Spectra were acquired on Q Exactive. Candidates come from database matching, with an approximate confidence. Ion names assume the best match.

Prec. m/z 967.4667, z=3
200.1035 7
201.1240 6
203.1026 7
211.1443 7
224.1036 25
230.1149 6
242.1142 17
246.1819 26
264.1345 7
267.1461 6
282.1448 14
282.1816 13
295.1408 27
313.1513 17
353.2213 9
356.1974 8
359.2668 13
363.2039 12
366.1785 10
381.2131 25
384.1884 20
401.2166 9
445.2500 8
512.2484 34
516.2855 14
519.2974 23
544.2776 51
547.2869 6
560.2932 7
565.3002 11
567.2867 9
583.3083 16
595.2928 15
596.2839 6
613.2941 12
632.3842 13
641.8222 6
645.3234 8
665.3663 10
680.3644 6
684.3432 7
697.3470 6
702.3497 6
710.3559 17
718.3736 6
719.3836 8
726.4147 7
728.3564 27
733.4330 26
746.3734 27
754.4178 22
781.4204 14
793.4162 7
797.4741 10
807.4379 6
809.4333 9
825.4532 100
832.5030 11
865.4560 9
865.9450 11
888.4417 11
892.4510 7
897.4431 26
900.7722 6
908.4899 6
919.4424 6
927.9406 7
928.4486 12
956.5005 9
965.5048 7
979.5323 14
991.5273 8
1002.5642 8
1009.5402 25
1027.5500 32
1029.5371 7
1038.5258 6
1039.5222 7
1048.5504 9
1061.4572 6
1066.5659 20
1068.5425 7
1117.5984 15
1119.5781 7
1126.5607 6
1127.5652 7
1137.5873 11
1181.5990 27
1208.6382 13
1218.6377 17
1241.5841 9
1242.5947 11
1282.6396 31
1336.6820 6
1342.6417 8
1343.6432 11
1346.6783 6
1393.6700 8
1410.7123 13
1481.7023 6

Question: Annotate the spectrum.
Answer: 246.1819 y(2)+, 359.2668 y(3)+, 519.2974 y(5)+, 632.3842 y(6)+, 733.4330 y(7)+, 832.5030 y(8)+, 979.5323 y(9)+, 1066.5659 y(10)+, 1282.6396 y(12)+, 641.8222 y(12)++, 1410.7123 y(13)+, 203.1026 b(2)+, 583.3083 b(6)+, 746.3734 b(7)+, 956.5005 b(9)+, 1027.5500 b(10)+, 445.2500 y(4)-NH3+, 1002.5642 y(10)-CH4SO+, 1048.5504 y(10)-H2O+, 1117.5984 y(11)-CH4SO+, 1218.6377 y(12)-CH4SO+, 1393.6700 y(13)-NH3+, 697.3470 y(13)-NH3++, 888.4417 y(18)-H3PO4++, 282.1448 b(3)-H2O+, 565.3002 b(6)-H2O+, 728.3564 b(7)-H2O+, 1009.5402 b(10)-H2O+, 718.3736 a(7)+, 282.1816 int(PLA), 381.2131 int(PPSV), 544.2776 int(PPSVY)

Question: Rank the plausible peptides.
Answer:
1) TTPPSVYPLAPGS[Phospho]AAQTN[Deamidated]SM[Oxidation]VTLGCLVK [almost certain, 99%]